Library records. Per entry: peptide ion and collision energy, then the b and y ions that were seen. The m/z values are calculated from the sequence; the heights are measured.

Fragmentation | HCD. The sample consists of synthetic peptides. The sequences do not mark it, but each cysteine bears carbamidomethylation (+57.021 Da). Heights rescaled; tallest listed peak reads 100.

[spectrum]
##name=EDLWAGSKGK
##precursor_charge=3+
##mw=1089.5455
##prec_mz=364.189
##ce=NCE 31
mz  rel. int.  assignment
147.113  7  y1
204.134  26  y2
210.134  7  y4^2
238.645  32  y5^2
245.077  7  b2
274.164  45  y6^2
332.229  16  y3
367.203  17  y7^2
419.261  20  y4
476.283  98  y5
547.320  100  y6
733.399  20  y7

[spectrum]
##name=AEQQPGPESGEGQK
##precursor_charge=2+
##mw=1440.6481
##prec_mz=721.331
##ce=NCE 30
mz  rel. int.  assignment
147.113  4  y1
201.087  10  b2
329.146  19  b3
332.193  4  y3
457.204  14  b4
493.233  14  y10^2
518.257  4  y5
605.289  7  y6
831.384  10  y8
888.406  15  y9
985.458  100  y10
1113.517  4  y11

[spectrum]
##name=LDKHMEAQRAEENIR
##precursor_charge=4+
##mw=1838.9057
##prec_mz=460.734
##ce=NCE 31
mz  rel. int.  assignment
175.119  21  y1
229.118  5  b2
266.148  6  y4^2
288.203  3  y2
377.681  4  b6^2
402.246  5  y3
449.554  3  y11^3
494.272  3  b4
495.241  61  y12^3
508.268  7  y8^2
518.244  3  b13^3
531.289  14  y4
537.939  22  y13^3
543.786  34  y9^2
576.281  100  y14^3
608.307  46  y10^2
673.828  46  y11^2
731.368  3  y6
742.357  41  y12^2

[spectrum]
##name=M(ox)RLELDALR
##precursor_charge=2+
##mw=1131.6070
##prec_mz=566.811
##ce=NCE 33
mz  rel. int.  assignment
175.119  51  y1
288.203  2  y2
304.144  3  b2
359.240  100  y3
387.694  3  b6^2
417.228  1  b3
423.213  2  b7^2
474.267  8  y4
493.293  10  y8^2
546.270  7  b4
587.351  22  y5
659.354  2  b5
716.394  19  y6
774.381  39  b6
829.478  36  y7
845.419  15  b7
958.503  9  b8

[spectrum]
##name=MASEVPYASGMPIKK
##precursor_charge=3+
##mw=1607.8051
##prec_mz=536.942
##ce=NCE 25
mz  rel. int.  assignment
147.113  22  y1
203.085  32  b2
275.208  3  y2
290.117  4  b3
380.723  4  y7^2
416.241  9  y8^2
419.159  3  b4
485.345  13  y4
546.299  91  y10^2
595.834  26  y11^2
615.281  9  b6
616.385  2  y5
660.355  11  y12^2
673.407  9  y6
703.871  100  y13^2
731.857  6  b14^2
739.390  58  y14^2
760.439  19  y7
778.344  4  b7
831.476  16  y8
849.381  3  b8
993.435  3  b10
994.539  7  y9
1091.592  34  y10

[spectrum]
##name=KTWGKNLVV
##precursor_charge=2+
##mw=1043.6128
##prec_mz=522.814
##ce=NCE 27
mz  rel. int.  assignment
118.086  5  y1
217.155  18  y2
230.150  16  b2
330.239  1  y3
358.198  1  b6^2
408.242  1  y7^2
414.740  22  b7^2
416.229  11  b3
464.274  100  b8^2
572.377  2  y5
601.346  9  b5
629.398  9  y6
715.389  5  b6
815.477  31  y7
828.473  23  b7
916.525  32  y8
927.541  10  b8

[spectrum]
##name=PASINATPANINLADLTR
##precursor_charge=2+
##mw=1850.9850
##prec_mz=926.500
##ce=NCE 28
mz  rel. int.  assignment
169.097  4  b2
175.119  2  y1
256.129  14  b3
276.167  2  y2
369.213  8  b4
389.251  6  y3
483.256  8  b5
504.278  3  y4
554.293  12  b6
575.315  4  y5
599.333  4  y11^2
649.857  2  y12^2
655.341  16  b7
688.399  2  y6
752.394  1  b8
802.442  8  y7
823.431  1  b9
842.455  1  y16^2
877.973  1  y17^2
915.526  4  y8
937.474  1  b10
1029.569  5  y9
1050.558  2  b11
1100.606  3  y10
1197.659  100  y11
1277.685  1  b13
1298.706  27  y12
1369.743  14  y13
1463.749  1  b15
1483.786  19  y14
1596.870  2  y15
1683.902  2  y16

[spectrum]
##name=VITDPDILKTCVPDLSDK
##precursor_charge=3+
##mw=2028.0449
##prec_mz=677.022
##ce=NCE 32
mz  rel. int.  assignment
147.113  10  y1
213.160  35  b2
262.140  5  y2
314.207  5  b3
337.671  1  y6^2
349.172  10  y3
429.234  2  b4
462.256  17  y4
577.283  4  y5
581.792  4  y10^2
638.334  6  y11^2
674.336  39  y6
694.876  8  y12^2
752.390  4  y13^2
773.404  6  y7
800.916  100  y14^2
858.430  11  y15^2
884.464  4  b16^2
908.953  62  y16^2
933.435  9  y8
965.496  10  y17^2
1034.482  24  y9
1162.577  14  y10
1275.661  11  y11

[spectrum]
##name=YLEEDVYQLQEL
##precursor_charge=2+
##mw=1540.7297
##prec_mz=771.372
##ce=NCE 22
mz  rel. int.  assignment
132.102  19  y1
261.145  52  y2
277.155  21  b2
389.203  46  y3
406.197  14  b3
502.287  46  y4
535.240  12  b4
630.346  40  y5
650.267  24  b5
749.335  100  b6
793.409  57  y6
892.477  4  y7
912.399  44  b7
1007.504  5  y8
1040.457  95  b8
1136.547  10  y9
1153.541  68  b9
1265.590  4  y10
1281.600  54  b10
1410.642  12  b11

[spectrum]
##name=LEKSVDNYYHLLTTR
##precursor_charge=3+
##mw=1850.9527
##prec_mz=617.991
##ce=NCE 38
mz  rel. int.  assignment
175.119  46  y1
243.134  27  b2
276.167  10  y2
370.724  32  y6^2
371.229  15  b3
377.214  38  y3
452.256  6  y7^2
458.261  7  b4
490.298  83  y4
533.788  5  y8^2
590.809  11  y9^2
603.382  100  y5
625.296  2  b10^2
648.323  13  y10^2
672.356  2  b6
697.857  8  y11^2
740.441  99  y6
786.399  3  b7
805.420  9  y13^2
869.942  1  y14^2
903.505  59  y7
949.463  5  b8
1066.568  17  y8
1180.611  14  y9
1295.638  16  y10
1394.706  4  y11
1481.738  5  y12

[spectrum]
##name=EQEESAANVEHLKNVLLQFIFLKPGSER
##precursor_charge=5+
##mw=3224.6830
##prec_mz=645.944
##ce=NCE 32
mz  rel. int.  assignment
175.119  13  y1
225.126  2  y6^3
258.108  15  b2
273.138  18  y5^2
337.185  6  y6^2
387.151  2  b3
393.727  4  y7^2
448.215  6  y4
467.261  23  y8^2
523.803  25  y9^2
545.268  100  y5
597.338  28  y10^2
630.372  6  y16^3
661.367  29  y11^2
668.066  3  y17^3
673.363  22  y6
713.753  9  y18^3
717.909  39  y12^2
756.767  12  y19^3
774.451  17  y13^2
786.447  15  y7
789.790  7  y20^3
827.804  16  y21^3
851.483  20  y22^3
875.162  6  y23^3
881.007  8  y15^2
904.173  9  y24^3
933.515  23  y8
945.054  3  y16^2
1046.599  8  y9
1193.668  5  y10

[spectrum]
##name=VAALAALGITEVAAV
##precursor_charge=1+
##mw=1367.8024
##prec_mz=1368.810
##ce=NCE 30
mz  rel. int.  assignment
242.150  13  b3
355.234  17  b4
426.271  41  b5
497.308  99  b6
610.392  65  b7
667.414  100  b8
780.498  33  b9
881.545  11  b10